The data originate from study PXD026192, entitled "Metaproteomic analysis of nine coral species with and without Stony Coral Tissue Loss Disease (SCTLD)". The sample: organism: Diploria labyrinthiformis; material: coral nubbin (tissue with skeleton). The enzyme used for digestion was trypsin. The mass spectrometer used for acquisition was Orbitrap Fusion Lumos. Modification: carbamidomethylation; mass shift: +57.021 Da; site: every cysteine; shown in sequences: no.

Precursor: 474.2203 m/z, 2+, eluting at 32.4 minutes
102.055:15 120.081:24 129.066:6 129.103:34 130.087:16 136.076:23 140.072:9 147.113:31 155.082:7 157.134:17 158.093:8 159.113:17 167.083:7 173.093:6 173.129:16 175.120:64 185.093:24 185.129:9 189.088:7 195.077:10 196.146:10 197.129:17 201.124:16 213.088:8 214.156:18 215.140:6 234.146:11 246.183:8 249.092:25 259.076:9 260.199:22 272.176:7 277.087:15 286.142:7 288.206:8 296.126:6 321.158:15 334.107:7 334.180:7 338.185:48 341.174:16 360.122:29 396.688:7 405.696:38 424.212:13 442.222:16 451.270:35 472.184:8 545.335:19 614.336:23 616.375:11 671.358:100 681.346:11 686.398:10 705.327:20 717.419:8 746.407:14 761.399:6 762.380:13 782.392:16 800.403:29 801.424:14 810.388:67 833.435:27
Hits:
#1 M(+15.99)EGYLYR | 99%
Molecular formula: C42H62N10O13S
Theoretical neutral mass: 946.4219 Da
Cleavages seen: 6 of 6
Observed mass: 946.426 Da
Order not shown by the fragments: none
Fragment ions: 175.12: y1+ | 338.19: y2+ | 451.27: y3+ | 614.34: y4+ | 671.36: y5+ | 800.40: y6+ | 277.09: b2+ | 334.11: b3+ | 158.09: y1-NH3+ | 321.16: y2-NH3+ | 782.39: y6-H2O+ | 213.09: b2-CH4SO+ | 259.08: b2-H2O+ | 249.09: a2+ | 442.22: prec-CH4SO++ | 334.18: GYL internal | 102.06: E immonium | 136.08: Y immonium